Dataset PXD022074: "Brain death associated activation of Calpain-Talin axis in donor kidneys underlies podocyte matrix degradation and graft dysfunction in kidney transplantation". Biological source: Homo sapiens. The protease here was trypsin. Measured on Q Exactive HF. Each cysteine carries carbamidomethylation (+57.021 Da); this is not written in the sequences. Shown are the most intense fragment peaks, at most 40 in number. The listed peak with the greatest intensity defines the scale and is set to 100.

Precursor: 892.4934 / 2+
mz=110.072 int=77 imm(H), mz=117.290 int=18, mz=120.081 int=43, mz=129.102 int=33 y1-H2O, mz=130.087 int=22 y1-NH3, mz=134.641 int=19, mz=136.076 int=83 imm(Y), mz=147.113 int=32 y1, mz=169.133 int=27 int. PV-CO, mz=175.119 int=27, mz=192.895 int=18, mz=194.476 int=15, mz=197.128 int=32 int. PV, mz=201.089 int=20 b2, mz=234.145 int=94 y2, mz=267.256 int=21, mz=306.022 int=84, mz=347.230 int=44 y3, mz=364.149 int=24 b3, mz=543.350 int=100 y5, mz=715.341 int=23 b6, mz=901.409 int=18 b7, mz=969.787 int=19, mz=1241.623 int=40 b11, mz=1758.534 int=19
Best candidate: AEYLHTWGGLLPVISK, 0.99
Formula: C85H130N20O22
Calculated monoisotopic mass: 1782.9669 Da
Precursor mass error: +3.0 ppm
Intensity explained: 70%
Cleavages seen: 8 of 15
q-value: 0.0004
Precursor neutral mass: 1782.972 Da